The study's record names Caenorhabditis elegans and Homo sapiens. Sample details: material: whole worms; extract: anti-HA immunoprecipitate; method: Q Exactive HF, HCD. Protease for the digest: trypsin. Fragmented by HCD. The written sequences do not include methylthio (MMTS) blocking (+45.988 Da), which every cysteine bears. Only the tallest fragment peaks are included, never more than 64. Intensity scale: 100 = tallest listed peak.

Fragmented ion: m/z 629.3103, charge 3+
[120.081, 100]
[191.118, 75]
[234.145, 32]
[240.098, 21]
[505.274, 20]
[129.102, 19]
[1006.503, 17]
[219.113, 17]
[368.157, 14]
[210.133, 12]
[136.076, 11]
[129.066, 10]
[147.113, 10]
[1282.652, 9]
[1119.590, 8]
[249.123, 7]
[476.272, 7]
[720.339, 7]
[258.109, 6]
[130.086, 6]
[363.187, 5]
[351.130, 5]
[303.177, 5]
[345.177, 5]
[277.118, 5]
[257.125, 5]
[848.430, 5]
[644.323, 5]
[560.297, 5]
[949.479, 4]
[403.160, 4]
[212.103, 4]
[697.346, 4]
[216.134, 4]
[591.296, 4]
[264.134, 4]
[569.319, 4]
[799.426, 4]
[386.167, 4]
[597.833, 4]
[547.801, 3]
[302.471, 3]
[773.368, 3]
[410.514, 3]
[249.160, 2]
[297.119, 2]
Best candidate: AFEQQYLGTKEDIESK (prob. 0.99)
Elemental formula: C83H128N20O30
Calculated monoisotopic mass: 1884.9105 Da
Precursor error: -0.8 ppm
Share of listed intensity explained: 81%
Cleavages seen: 12 of 15
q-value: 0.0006
Residues whose order the peaks leave open: A1-F2, E3-Q5
Explained peaks:
120.081 imm. F
129.102 y1-H2O
130.086 y1-NH3
136.076 imm. Y
147.113 y1
191.118 a2
216.134 y2-H2O
219.113 b2
234.145 y2
240.098 int EQ-H2O
249.123 int FE-CO
257.125 int QQ
258.109 int EQ
277.118 int FE
345.177 y3-H2O
363.187 y3
368.157 int EQQ-H2O
386.167 int EQQ
476.272 y4
560.297 y10²⁺
591.296 y5
697.346 y12-NH3²⁺
720.339 y6
848.430 y7
949.479 y8
1006.503 y9
1119.590 y10
1282.652 y11